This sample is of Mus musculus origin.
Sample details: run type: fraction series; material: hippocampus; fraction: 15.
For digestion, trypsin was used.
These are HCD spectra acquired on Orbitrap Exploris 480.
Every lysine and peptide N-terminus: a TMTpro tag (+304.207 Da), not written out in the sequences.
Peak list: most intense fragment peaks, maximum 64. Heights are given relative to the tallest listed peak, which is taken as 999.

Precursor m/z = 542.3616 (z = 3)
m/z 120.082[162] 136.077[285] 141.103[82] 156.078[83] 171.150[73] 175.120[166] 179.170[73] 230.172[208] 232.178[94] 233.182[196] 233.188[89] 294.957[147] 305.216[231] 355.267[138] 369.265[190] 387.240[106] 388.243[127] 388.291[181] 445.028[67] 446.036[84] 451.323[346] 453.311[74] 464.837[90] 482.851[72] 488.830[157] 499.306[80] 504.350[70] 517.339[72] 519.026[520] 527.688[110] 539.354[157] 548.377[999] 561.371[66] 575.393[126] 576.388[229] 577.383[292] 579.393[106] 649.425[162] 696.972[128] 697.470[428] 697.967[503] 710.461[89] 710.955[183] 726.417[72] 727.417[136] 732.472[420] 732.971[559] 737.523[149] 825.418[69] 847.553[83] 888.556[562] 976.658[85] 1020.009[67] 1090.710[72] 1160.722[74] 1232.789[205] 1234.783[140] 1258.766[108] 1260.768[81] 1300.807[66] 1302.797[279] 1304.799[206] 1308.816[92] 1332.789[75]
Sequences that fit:
1. KPAATPK [confident]
PTMs: only the fixed ones
Molecular formula: C56[13C]21H132N12[15N]6O18
Calculated mass: 1624.0494 Da
Error: +8.4 ppm
Bond coverage: 5 of 6
Measured neutral mass: 1624.063 Da
Order taken from the database: P2-A3
Matched peaks:
305.216 tag ion
369.265 b_1++
451.323 y_1
453.311 b_3++
488.830 b_4++
539.354 b_5++
548.377 y_2
649.425 y_3
737.523 b_1
888.556 y_6
976.658 b_4